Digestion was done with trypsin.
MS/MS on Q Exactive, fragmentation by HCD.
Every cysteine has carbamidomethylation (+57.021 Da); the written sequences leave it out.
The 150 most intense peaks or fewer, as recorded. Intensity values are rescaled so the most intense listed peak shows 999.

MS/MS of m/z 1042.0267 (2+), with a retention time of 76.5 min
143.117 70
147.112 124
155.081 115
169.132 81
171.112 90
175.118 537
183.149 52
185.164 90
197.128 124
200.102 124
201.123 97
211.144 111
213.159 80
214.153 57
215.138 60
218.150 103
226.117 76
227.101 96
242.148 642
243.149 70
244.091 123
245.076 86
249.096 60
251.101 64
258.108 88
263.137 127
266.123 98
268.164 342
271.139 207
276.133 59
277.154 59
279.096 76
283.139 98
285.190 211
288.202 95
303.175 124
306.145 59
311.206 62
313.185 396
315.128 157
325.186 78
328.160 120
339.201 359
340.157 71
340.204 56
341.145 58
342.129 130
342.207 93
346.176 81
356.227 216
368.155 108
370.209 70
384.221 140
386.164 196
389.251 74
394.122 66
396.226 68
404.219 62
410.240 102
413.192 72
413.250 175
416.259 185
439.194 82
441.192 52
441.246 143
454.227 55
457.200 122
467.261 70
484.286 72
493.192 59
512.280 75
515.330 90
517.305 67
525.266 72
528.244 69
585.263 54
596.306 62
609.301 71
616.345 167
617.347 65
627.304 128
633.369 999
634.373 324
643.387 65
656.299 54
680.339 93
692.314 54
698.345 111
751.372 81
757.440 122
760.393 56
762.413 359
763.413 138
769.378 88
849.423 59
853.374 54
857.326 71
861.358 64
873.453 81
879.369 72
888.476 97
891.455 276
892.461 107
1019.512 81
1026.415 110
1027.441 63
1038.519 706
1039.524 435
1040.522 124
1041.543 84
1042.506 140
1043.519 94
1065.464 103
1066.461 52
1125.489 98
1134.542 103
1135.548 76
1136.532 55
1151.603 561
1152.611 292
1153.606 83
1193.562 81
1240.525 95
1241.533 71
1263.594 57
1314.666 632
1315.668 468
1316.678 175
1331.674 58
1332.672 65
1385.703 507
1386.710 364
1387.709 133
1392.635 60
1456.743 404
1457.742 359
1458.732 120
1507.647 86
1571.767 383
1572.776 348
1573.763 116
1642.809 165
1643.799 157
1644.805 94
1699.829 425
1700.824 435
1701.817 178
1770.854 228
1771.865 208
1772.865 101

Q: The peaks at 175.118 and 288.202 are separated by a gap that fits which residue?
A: Between the peaks lies a gap of 113.084, matching leucine or isoleucine (L/I), for which the residue mass is 113.084.

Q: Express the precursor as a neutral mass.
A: Taking the proton mass 1.00728 off the m/z and then multiplying by 2 gives 2082.039 Da.

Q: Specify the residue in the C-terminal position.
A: Arginine, written R.

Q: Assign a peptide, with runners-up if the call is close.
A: AGLAAGADAAYIFEEPFTIR, probability 0.99

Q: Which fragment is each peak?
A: 175.118 is y1, 288.202 is y2, 389.251 is y3, 633.369 is y5, 762.413 is y6, 891.455 is y7, 1038.519 is y8, 1151.603 is y9, 1314.666 is y10, 1385.703 is y11, 1456.743 is y12, 1571.767 is y13, 1642.809 is y14, 1699.829 is y15, 1770.854 is y16, 242.148 is b3, 313.185 is b4, 384.221 is b5, 441.246 is b6, 512.280 is b7, 627.304 is b8, 698.345 is b9, 769.378 is b10, 616.345 is y5-NH3, 873.453 is y7-H2O, 609.301 is b8-H2O, 680.339 is b9-H2O, 751.372 is b10-H2O, 214.153 is a3, 285.190 is a4, 356.227 is a5, 413.250 is a6, 484.286 is a7, 143.117 is GL-CO internal, 171.112 is GL internal, 197.128 is TI-H2O internal, 200.102 is AAG internal, 215.138 is TI internal, 227.101 is EP internal, 244.091 is GAD internal, 258.108 is ADA internal, 271.139 is AAGA internal, 277.154 is YI internal, 306.145 is AAY internal, 315.128 is AGAD internal, 346.176 is PFT internal, 243.149 is b3 isotope, 617.347 is y5-NH3 isotope, 634.373 is y5 isotope, 763.413 is y6 isotope, 892.461 is y7 isotope, 1039.524 is y8 isotope, 1040.522 is y8 2nd isotope, 1152.611 is y9 isotope, 1153.606 is y9 2nd isotope, 1315.668 is y10 isotope, 1316.678 is y10 2nd isotope, 1386.710 is y11 isotope, 1387.709 is y11 2nd isotope, 1457.742 is y12 isotope, 1572.776 is y13 isotope, 1643.799 is y14 isotope, 1644.805 is y14 2nd isotope, 1700.824 is y15 isotope, 1701.817 is y15 2nd isotope, 1771.865 is y16 isotope, 1772.865 is y16 2nd isotope